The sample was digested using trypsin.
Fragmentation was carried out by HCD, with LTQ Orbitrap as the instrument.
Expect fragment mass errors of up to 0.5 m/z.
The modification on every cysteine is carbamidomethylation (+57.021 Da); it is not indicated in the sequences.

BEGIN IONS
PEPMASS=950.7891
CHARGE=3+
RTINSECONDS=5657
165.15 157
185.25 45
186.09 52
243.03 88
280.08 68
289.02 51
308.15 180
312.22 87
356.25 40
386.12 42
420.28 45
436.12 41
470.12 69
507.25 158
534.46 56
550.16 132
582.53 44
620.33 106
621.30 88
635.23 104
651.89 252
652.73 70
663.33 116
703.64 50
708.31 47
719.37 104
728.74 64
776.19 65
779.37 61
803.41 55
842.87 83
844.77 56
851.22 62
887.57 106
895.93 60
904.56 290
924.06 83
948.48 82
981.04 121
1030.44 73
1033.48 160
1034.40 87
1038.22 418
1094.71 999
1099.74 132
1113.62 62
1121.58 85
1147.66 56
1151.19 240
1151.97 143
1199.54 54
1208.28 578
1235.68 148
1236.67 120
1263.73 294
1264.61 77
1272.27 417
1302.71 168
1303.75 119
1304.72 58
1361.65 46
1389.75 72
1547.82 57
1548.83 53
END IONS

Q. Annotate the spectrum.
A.
420.28,y3 +CLK
507.25,y4 +S
620.33,y5 +I
719.37,y6 +V
904.56,y8 +GQ
1033.48,y9 +E
1389.75,y12 +NEL
924.06,y16 2+
981.04,y17 2+ +N
1038.22,y18 2+ +N
1094.71,y19 2+ +L
1151.19,y20 2+ +I
1208.28,y21 2+ +N
1272.27,y22 2+ +Q
308.15,b2 +FC
436.12,b3 +Q
550.16,b4 +N
663.33,b5 +I
779.37,b13-H2O 2+
280.08,a2
635.23,a5
1034.40,y9 13C

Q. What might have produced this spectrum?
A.
  FCQNILNNARDDNELEGQVISCLK 99%

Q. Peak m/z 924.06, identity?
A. The signal at m/z 924.06 is annotated y16 2+: the last 16 residues (ARDDNELEGQVISCLK), charge 2+.

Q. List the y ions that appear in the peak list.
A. y3, y4, y5, y6, y8, y9, y12, y16, y17, y18, y19, y20, y21 and y22.